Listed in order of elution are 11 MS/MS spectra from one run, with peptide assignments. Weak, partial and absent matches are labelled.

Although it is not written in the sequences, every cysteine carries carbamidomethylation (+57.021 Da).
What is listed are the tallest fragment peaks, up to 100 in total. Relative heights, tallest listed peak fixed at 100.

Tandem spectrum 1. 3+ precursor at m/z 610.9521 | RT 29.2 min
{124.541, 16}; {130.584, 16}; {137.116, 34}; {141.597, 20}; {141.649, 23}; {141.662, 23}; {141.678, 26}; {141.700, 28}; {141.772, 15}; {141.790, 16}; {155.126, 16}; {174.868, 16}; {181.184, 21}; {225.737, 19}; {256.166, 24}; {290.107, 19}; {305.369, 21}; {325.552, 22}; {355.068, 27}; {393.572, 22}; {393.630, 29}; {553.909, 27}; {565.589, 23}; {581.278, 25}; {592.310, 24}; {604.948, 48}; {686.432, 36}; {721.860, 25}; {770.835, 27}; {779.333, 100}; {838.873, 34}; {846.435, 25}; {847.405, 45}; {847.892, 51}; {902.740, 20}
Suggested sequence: HK(+8.01)SEEHNDK(+8.01)EHSSDK(+8.01), 50%
Neutral mass: 1829.834 Da
Assignments: 137.116 is y1-H2O; 155.126 is y1; 256.166 is b2-H2O; 581.278 is y5; 604.948 is p-H2O 3+; 770.835 is y13-NH3 2+; 779.333 is y13 2+; 838.873 is b14 2+; 846.435 is y7; 847.405 is y14 2+

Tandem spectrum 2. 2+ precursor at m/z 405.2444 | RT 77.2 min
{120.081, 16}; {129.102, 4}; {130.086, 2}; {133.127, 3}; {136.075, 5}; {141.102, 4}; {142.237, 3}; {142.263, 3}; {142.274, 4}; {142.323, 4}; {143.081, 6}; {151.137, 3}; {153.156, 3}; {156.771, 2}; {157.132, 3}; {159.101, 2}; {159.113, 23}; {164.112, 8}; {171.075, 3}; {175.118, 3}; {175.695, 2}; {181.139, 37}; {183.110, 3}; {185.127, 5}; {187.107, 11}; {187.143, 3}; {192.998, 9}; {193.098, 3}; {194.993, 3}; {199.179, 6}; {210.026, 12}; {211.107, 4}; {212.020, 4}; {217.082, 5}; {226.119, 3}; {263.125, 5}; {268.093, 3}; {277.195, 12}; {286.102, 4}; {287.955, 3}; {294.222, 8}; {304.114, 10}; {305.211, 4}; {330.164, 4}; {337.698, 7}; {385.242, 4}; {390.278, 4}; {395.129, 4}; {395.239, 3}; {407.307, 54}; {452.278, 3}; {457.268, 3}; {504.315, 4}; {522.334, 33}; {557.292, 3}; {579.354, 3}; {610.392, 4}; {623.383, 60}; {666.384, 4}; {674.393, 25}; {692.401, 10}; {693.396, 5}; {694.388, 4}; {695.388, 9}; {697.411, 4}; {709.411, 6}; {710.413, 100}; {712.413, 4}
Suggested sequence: VSTDLLR(+6.02), 99%
Chemical formula: C28[13C]6H62N10O12
Protein's organism: Homo sapiens
Neutral mass: 808.474 Da
Order not fixed by the main ion series: none
Assignments: 159.113 is a2; 164.112 is y1-NH3; 181.139 is y1; 187.107 is b2; 217.082 is int. TD; 277.195 is y2-NH3; 286.102 is int. STD-H2O; 294.222 is y2; 304.114 is int. STD; 330.164 is int. TDL; 390.278 is y3-NH3; 407.307 is y3; 522.334 is y4; 623.383 is y5; 692.401 is y6-H2O; 710.413 is y6

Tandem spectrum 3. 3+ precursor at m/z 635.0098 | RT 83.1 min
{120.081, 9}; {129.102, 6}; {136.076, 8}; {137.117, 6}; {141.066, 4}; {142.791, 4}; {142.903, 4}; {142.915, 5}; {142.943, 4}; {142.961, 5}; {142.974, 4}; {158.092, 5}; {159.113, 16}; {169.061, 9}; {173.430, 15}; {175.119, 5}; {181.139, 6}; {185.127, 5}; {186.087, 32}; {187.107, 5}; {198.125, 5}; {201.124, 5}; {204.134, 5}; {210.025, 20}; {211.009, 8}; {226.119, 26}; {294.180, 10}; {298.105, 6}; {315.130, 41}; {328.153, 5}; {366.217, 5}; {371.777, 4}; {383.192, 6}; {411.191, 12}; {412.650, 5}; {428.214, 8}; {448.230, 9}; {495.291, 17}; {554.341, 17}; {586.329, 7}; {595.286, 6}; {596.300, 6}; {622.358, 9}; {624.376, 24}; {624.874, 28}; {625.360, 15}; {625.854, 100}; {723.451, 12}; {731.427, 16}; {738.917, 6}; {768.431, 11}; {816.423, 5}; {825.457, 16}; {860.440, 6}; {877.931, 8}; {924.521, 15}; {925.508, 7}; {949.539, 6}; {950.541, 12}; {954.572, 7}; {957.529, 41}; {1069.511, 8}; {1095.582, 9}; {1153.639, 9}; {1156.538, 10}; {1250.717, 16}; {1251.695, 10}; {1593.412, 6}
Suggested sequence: ANELPQPPVPEPANAGK(+8.01)R(+10.01), 90%
Chemical formula: C70[13C]12H133N19[15N]6O26
Protein's organism: Homo sapiens
Neutral mass: 1902.008 Da
Order not fixed by the main ion series: A1-N2, P5-Q6, P8-V9, P10-E11, P12-K17
Assignments: 158.092 is a2; 169.061 is b2-NH3; 185.127 is y1; 186.087 is b2; 294.180 is int. PPV; 298.105 is b3-NH3; 315.130 is b3; 366.217 is y7 2+; 411.191 is b4-NH3; 428.214 is b4; 625.854 is y12 2+; 731.427 is y7; 957.529 is y9; 1153.639 is y11

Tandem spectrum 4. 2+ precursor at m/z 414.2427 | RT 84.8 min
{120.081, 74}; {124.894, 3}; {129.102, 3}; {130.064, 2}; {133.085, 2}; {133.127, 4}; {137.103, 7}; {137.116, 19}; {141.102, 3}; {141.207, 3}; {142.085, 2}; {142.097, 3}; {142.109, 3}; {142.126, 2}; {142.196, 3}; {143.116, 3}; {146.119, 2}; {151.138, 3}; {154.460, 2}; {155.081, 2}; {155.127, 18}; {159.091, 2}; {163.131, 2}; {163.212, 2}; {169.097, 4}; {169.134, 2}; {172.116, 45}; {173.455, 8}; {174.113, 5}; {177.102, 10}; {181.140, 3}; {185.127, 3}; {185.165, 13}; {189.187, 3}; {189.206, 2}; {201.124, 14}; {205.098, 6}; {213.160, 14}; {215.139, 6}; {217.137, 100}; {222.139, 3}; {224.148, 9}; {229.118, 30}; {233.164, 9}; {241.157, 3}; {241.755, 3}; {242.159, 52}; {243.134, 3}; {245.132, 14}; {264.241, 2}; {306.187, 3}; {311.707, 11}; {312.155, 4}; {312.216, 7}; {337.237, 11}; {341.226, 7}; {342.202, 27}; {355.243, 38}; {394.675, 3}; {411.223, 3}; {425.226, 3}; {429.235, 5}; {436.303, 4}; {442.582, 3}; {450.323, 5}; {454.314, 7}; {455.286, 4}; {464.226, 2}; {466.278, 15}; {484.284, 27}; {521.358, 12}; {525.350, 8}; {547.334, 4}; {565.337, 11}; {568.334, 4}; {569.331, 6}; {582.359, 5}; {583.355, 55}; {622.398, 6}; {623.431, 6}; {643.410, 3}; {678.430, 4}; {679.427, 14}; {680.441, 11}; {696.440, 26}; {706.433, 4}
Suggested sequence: MLVELSK(+8.01), 99%
Chemical formula: C30[13C]6H66N6[15N]2O11S
Protein's organism: Homo sapiens
Neutral mass: 826.471 Da
Order not fixed by the main ion series: none
Assignments: 137.116 is y1-H2O; 155.127 is y1; 185.165 is int. LV-CO; 201.124 is int. LS; 213.160 is int. LV; 215.139 is int. EL-CO; 217.137 is a2; 224.148 is y2-H2O; 229.118 is int. VE; 242.159 is y2; 243.134 is int. EL; 245.132 is b2; 342.202 is int. LVE; 355.243 is y3; 429.235 is int. VELS; 455.286 is int. LVEL; 466.278 is y4-H2O; 484.284 is y4; 583.355 is y5; 678.430 is y6-H2O; 696.440 is y6

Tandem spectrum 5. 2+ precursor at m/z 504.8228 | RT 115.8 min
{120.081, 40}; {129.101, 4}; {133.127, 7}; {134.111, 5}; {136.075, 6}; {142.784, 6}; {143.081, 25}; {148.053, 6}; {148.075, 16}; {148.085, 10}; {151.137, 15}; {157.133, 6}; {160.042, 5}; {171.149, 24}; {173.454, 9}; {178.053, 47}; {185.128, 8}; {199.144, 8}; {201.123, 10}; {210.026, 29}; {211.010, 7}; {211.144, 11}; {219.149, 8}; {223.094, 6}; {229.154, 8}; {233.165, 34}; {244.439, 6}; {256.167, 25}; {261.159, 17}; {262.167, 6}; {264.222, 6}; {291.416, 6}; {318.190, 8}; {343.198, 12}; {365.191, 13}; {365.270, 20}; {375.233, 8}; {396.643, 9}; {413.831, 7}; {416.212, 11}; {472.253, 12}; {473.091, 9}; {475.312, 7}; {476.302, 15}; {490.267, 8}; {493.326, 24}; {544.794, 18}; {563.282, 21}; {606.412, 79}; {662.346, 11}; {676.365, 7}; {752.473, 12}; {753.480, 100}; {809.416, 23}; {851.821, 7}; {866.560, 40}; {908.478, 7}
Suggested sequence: AALFLQTLK(+4.03), 99%
Chemical formula: C48H77[2H]4N11O12
Protein's organism: Homo sapiens
Neutral mass: 1007.631 Da
Order not fixed by the main ion series: none
Assignments: 120.081 is immonium F; 133.127 is y1-H2O; 134.111 is y1-NH3; 143.081 is b2; 151.137 is y1; 157.133 is int. AL-CO; 185.128 is int. AL; 233.165 is int. LF-CO; 256.167 is b3; 261.159 is int. LF; 264.222 is y2; 343.198 is int. LQT; 365.270 is y3; 475.312 is y4-H2O; 476.302 is y4-NH3; 490.267 is int. FLQT; 493.326 is y4; 606.412 is y5; 753.480 is y6; 866.560 is y7

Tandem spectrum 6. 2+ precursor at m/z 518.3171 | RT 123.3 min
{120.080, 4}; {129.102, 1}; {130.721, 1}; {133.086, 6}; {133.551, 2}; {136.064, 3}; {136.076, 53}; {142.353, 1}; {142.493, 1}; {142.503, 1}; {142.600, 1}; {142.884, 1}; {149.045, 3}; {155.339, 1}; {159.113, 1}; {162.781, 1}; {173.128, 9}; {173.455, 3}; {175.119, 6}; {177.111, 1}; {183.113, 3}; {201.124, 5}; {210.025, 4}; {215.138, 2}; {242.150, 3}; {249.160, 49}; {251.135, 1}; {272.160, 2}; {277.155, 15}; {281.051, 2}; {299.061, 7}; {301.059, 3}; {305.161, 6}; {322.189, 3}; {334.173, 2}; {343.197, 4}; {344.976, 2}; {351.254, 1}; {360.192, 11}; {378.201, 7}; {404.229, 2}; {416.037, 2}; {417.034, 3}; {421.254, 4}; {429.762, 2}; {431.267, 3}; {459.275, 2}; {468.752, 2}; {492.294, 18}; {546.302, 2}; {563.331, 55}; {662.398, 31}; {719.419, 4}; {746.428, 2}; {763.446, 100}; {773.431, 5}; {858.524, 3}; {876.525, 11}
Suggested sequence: not identified
Neutral mass: 1034.620 Da

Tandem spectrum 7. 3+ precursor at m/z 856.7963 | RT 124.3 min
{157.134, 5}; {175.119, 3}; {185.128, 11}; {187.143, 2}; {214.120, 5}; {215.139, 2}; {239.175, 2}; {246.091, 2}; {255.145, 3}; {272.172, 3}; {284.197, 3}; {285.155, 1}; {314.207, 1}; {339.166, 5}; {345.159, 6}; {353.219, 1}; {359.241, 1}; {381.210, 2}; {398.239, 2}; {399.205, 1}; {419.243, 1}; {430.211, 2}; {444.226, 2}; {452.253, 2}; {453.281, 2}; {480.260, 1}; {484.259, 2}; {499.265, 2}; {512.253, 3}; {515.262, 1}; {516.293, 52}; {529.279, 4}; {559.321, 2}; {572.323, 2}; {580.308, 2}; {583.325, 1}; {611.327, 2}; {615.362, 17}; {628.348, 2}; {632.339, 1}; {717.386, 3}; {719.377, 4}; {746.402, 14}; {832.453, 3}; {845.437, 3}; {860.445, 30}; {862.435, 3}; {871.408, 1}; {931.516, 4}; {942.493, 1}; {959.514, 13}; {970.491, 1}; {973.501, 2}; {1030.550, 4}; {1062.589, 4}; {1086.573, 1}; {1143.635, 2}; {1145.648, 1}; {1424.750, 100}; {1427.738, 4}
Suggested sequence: TTTTARLASARTLYEVSLQESIR as its M+1 isotope, 75%; or DYKRLTPISVLDHALESLDNLR, 5%
The evidence is split between these peptides.
Neutral mass: 2567.367 Da (M+1 peak)
Assignments (top candidate): 175.119 is y1; 452.253 is b9 2+; 632.339 is b6; 719.377 is y12 2+; 832.453 is y7; 931.516 is y8; 959.514 is b18-H2O 2+

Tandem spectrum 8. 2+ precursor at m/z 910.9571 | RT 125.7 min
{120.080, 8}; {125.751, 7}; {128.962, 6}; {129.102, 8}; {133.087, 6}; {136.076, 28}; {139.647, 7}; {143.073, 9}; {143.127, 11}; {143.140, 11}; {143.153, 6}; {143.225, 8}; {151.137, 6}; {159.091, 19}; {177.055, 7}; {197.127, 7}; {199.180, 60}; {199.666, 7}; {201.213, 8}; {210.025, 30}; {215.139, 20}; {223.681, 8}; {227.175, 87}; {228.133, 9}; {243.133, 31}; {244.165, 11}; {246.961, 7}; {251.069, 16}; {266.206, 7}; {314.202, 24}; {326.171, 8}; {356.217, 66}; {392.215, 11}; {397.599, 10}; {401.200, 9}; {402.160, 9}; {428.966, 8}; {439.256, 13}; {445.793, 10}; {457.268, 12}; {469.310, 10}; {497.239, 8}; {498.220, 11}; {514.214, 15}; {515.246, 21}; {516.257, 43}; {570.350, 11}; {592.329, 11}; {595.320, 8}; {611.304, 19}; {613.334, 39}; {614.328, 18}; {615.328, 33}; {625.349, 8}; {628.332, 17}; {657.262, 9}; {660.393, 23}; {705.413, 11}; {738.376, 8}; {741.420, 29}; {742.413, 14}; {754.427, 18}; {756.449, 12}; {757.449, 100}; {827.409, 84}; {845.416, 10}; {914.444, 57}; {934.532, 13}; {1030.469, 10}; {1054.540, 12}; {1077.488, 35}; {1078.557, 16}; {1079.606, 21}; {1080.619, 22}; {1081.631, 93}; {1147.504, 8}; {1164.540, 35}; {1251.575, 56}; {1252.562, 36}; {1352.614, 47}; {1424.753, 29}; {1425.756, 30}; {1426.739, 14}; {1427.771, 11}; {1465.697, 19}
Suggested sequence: LLELTSSYSPDVSDYK(+4.03), 99%
Chemical formula: C81H121[2H]4N17O30
Protein's organism: Homo sapiens
Neutral mass: 1819.900 Da
Order not fixed by the main ion series: P10-D11, S13-D14
Assignments: 136.076 is immonium Y; 151.137 is y1; 197.127 is int. LT-H2O; 199.180 is a2; 215.139 is int. LT; 227.175 is b2; 243.133 is int. LE; 314.202 is y2; 356.217 is b3; 457.268 is int. LELT; 469.310 is b4; 514.214 is int. PDVSD; 516.257 is y4; 570.350 is b5; 615.328 is y5; 827.409 is y7; 845.416 is y15-H2O 2+; 914.444 is y8; 1077.488 is y9; 1147.504 is y10-NH3; 1164.540 is y10; 1251.575 is y11; 1352.614 is y12; 1465.697 is y13

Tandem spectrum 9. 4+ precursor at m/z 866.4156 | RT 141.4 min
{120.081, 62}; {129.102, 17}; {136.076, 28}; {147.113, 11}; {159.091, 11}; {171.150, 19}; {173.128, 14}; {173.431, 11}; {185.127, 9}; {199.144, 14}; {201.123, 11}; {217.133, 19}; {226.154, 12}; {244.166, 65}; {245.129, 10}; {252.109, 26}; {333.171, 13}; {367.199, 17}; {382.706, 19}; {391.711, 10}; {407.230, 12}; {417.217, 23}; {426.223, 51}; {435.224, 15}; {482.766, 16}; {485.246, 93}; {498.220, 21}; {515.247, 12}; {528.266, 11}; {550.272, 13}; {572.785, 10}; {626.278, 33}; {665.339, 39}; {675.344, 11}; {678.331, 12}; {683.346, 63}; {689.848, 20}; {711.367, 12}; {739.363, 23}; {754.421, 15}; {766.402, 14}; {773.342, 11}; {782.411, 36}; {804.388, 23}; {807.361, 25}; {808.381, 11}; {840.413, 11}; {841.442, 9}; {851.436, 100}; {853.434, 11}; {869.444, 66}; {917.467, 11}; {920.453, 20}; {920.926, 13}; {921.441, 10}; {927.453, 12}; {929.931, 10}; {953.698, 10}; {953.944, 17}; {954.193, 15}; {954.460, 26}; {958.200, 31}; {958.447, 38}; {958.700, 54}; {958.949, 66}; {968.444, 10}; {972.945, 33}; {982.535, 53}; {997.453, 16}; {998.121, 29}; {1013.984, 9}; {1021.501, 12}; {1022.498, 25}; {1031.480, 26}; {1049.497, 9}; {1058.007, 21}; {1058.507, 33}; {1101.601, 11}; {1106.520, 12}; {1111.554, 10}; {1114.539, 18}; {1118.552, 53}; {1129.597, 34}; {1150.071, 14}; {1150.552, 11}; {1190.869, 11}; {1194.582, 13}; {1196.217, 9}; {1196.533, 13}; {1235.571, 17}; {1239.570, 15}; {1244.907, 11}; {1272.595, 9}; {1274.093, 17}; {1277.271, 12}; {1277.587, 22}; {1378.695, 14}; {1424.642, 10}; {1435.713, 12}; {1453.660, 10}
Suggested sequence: VVYGGGAAEISCALAVSQEADK(+8.01)CPTLEQYAMR(+10.01), 99%
Chemical formula: C134[13C]12H234N34[15N]6O50S3
Protein's organism: Homo sapiens
Neutral mass: 3461.633 Da
Order not fixed by the main ion series: Y3-A8, S11-C12, S17-C23, Y29-M31
Assignments: 136.076 is immonium Y; 171.150 is a2; 185.127 is y1; 199.144 is b2; 550.272 is y4; 675.344 is b8; 678.331 is y5; 804.388 is b9; 807.361 is y6; 917.467 is b10; 920.453 is y7; 920.926 is y15-NH3 2+; 972.945 is y16 2+; 1013.984 is y17-NH3 2+; 1021.501 is y8; 1022.498 is y17 2+; 1049.497 is y18-NH3 2+; 1058.007 is y18 2+; 1058.507 is y18 2+ isotope; 1114.539 is y19 2+; 1118.552 is y9; 1150.071 is y20 2+; 1235.571 is b13

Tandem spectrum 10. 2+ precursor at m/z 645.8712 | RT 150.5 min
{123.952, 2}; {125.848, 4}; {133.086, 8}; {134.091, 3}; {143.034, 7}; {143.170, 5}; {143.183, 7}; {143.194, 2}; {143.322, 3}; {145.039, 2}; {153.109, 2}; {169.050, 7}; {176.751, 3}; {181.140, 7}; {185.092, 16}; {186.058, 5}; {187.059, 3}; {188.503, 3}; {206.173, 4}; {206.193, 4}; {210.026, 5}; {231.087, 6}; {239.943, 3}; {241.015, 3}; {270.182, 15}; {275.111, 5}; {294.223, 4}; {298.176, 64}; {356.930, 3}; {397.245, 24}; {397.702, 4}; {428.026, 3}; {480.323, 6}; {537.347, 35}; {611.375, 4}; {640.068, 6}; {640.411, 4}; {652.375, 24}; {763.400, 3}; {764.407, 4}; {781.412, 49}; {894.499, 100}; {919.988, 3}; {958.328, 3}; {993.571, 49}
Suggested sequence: LSPVLDGVSELR(+6.02), 70%
Neutral mass: 1289.728 Da
Assignments: 181.140 is y1; 185.092 is int. SP; 270.182 is a3; 294.223 is y2; 298.176 is b3; 397.245 is b4; 763.400 is y7-H2O; 781.412 is y7; 894.499 is y8; 993.571 is y9

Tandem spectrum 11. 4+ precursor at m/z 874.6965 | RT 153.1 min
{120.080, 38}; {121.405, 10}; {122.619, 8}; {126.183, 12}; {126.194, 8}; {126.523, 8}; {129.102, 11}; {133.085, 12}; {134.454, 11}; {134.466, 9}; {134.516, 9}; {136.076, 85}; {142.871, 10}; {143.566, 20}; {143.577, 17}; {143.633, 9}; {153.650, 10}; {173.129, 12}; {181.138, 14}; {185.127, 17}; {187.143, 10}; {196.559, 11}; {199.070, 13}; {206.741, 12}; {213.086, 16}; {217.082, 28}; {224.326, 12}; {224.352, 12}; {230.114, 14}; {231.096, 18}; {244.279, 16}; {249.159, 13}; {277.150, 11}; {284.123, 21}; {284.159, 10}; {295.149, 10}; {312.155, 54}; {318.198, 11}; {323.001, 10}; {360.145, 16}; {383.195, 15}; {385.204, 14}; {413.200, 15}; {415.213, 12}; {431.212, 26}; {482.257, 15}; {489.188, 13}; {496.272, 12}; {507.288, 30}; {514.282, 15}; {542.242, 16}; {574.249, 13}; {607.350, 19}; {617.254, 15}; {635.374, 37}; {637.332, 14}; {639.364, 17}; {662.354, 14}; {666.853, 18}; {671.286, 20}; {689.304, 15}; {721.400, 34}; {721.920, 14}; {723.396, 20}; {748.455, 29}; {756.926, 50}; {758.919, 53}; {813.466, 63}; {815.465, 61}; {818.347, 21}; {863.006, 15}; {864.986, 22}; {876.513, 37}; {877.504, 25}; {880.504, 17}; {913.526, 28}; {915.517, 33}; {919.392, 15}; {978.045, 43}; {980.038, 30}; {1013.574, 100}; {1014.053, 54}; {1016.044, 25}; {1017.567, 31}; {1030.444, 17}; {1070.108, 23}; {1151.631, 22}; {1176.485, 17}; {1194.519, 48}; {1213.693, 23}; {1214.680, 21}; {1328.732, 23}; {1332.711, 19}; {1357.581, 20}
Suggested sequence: DTLTEEETQFYIAETVLAIDSIHQLGFIHR(+6.02), 99%
Chemical formula: C151[13C]6H241N39O51
Protein's organism: Homo sapiens
Neutral mass: 3494.757 Da
Order not fixed by the main ion series: D1-T2, L3-T4, Q9-F10, I12-A13, S21-I22, G26-I28
Assignments: 120.080 is immonium F; 136.076 is immonium Y; 181.138 is y1; 185.127 is int. IA; 199.070 is b2-H2O; 213.086 is int. TE-H2O; 217.082 is b2; 230.114 is int. TQ; 231.096 is int. TE; 312.155 is b3-H2O; 318.198 is y2; 413.200 is b4-H2O; 431.212 is b4; 507.288 is y8 2+; 542.242 is b5-H2O; 607.350 is y10 2+; 635.374 is y5; 671.286 is b6-H2O; 689.304 is b6; 721.400 is y12 2+; 748.455 is y6; 756.926 is y13 2+; 813.466 is y14 2+; 818.347 is b7; 863.006 is y15 2+; 876.513 is y7; 913.526 is y16 2+; 919.392 is b8; 978.045 is y17 2+; 1013.574 is y8; 1070.108 is y19 2+; 1151.631 is y20 2+; 1194.519 is b10; 1213.693 is y10; 1328.732 is y11; 1357.581 is b11

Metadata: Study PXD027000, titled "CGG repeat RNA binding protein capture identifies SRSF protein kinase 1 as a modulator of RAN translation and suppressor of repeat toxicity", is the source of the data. Source organism: Homo sapiens. Protease: trypsin. Mass spectrometer: Orbitrap Fusion. Fragmentation method: HCD.